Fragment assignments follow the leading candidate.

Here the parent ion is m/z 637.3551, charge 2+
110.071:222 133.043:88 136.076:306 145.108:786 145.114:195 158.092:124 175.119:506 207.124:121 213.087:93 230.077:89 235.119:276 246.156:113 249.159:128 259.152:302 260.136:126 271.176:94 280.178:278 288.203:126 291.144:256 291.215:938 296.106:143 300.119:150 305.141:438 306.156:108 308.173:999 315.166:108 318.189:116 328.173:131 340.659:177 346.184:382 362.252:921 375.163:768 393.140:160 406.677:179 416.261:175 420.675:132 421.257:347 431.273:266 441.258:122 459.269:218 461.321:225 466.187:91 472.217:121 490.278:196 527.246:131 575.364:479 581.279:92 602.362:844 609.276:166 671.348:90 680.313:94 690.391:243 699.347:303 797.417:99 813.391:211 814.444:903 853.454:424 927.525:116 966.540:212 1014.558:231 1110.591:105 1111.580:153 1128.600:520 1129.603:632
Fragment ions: y1 +K(+144.10) = 291.215, y2 +A = 362.252, y3 +V = 461.321, y4 +N = 575.364, y5 +D = 690.391, y6 +Y = 853.454, y7 +I = 966.540, b1 +(+144.10)-Y = 308.173, b2 +I = 421.257, b4 +YD = 699.347, b5 +N = 813.391, a1 = 280.178, int. YDN = 393.140, imm. Y = 136.076, intact tag = 145.108
Interpretation: (+144.10)-YIYDNVAK(+144.10)
Est. probability: 0.98
Modifications: an iTRAQ 4-plex tag on the N-terminus and an iTRAQ 4-plex tag on K8; Molecular formula: C54[13C]6H92N12[15N]2O16; Monoisotopic mass: 1272.6958 Da; Mass error: -0.1 ppm; Explained intensity: 38%; Bond coverage: 7 of 7; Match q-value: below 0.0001; Protein match: Reticulocalbin-1 (Rcn1, Q05186); Protein positions: 109-116; Organism: Mus musculus
Further peaks fit a co-eluting peptide: (+144.10)-NSLPDSVQIR (2+, m/z 636.86): y1 = 175.119, y2 = 288.203, b2 = 346.184, y3 = 416.261, b3 = 459.269, y5 = 602.362, b5 = 671.348, y7 = 814.444, y8 = 927.525, y9 = 1014.558

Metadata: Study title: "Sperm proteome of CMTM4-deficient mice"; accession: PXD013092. Origin (species): Mus musculus. The sample: material: sperm; itraq mix: Cmtm4 knockout and wild type. enzyme=trypsin. The data come from Q Exactive.